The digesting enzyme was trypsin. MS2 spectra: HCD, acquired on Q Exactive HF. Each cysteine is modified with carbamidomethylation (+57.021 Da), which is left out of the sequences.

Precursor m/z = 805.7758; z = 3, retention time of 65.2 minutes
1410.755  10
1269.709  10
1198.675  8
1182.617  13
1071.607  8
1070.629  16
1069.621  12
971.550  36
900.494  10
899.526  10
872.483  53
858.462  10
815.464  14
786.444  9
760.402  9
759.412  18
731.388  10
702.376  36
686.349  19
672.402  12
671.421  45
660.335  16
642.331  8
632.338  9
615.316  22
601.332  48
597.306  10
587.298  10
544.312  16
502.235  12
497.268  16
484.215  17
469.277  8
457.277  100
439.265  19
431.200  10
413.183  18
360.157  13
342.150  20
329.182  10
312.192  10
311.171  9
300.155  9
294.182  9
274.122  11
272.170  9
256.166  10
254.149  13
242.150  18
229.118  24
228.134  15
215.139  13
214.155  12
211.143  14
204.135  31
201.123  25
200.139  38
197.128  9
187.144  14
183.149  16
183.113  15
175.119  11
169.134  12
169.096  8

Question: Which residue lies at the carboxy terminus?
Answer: Lysine, i.e. K.

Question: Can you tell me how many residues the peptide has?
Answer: Peptide length = 26 residues.

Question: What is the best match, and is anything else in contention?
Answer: EVMAALAPLTGGAYVVGLTGSPGVGK
Confidence: 99%

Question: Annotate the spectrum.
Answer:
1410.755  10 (?)
1269.709  10 (?)
1198.675  8 (?)
1182.617  13 (b13+)
1071.607  8 (?)
1070.629  16 (y12+)
1069.621  12 (?)
971.550  36 (y11+)
900.494  10 (?)
899.526  10 (?)
872.483  53 (y10+)
858.462  10 (?)
815.464  14 (y9+)
786.444  9 (?)
760.402  9 (y17++)
759.412  18 (?)
731.388  10 (?)
702.376  36 (y8+)
686.349  19 (b7+)
672.402  12 (?)
671.421  45 (?)
660.335  16 (?)
642.331  8 (?)
632.338  9 (?)
615.316  22 (b6+)
601.332  48 (y7+)
597.306  10 (b6-H2O+)
587.298  10 (?)
544.312  16 (y6+)
502.235  12 (b5+)
497.268  16 (PLTGGA internal)
484.215  17 (b5-H2O+)
469.277  8 (?)
457.277  100 (y5+)
439.265  19 (?)
431.200  10 (b4+)
413.183  18 (b4-H2O+)
360.157  13 (b3+)
342.150  20 (b3-H2O+)
329.182  10 (LTGG internal)
312.192  10 (PLT internal)
311.171  9 (PGVG internal)
300.155  9 (?)
294.182  9 (PLT-H2O internal)
274.122  11 (MAA internal)
272.170  9 (?)
256.166  10 (AAL internal)
254.149  13 (PGV internal)
242.150  18 (?)
229.118  24 (b2+)
228.134  15 (?)
215.139  13 (LT internal)
214.155  12 (?)
211.143  14 (PL internal)
204.135  31 (y2+)
201.123  25 (a2+)
200.139  38 (?)
197.128  9 (LT-H2O internal)
187.144  14 (LT-CO internal)
183.149  16 (PL-CO internal)
183.113  15 (?)
175.119  11 (?)
169.134  12 (?)
169.096  8 (AP internal)

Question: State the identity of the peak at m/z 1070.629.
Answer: That peak, m/z 1070.629, is y12+: the last 12 residues (VVGLTGSPGVGK), charge 1+.